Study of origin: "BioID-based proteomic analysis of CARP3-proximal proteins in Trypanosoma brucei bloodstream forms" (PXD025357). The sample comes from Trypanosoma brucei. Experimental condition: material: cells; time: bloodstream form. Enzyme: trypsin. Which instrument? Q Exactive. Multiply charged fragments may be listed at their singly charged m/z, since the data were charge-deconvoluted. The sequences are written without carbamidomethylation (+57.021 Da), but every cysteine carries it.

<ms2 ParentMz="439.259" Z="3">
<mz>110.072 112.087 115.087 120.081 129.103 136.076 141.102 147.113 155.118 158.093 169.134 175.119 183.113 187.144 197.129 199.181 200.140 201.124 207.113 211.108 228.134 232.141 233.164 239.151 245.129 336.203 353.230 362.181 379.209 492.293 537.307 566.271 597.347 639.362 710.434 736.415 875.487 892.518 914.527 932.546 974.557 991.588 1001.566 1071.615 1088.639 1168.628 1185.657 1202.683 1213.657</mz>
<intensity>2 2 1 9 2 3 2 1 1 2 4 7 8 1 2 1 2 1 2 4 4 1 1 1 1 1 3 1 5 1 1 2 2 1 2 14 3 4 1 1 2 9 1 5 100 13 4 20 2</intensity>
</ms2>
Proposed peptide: INPVRPFIFGR
Match probability: 99%
Modifications: none
Molecular formula: C63H98N18O13
Monoisotopic mass: 1314.7561 Da
Backbone bonds with an ion: 10 of 10
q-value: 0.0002
Order taken from the database: none
Fragment matches:
| m/z | ion |
|---|---|
| 112.087 | imm(R-NH3) |
| 120.081 | imm(F) |
| 158.093 | y1-NH3 |
| 169.134 | int PV-CO |
| 175.119 | y1 |
| 197.129 | int PV |
| 200.140 | a2 |
| 211.108 | b2-NH3 |
| 228.134 | b2 |
| 232.141 | y2 |
| 245.129 | int PF |
| 353.230 | int PVR |
| 362.181 | y3-NH3 |
| 379.209 | y3 |
| 492.293 | y4 |
| 639.362 | y5 |
| 710.434 | int PVRPFI |
| 736.415 | y6 |
| 875.487 | y7-NH3 |
| 892.518 | y7 |
| 974.557 | y8-NH3 |
| 991.588 | y8 |
| 1071.615 | y9-NH3 |
| 1088.639 | y9 |
| 1185.657 | y10-NH3 |
| 1202.683 | y10 |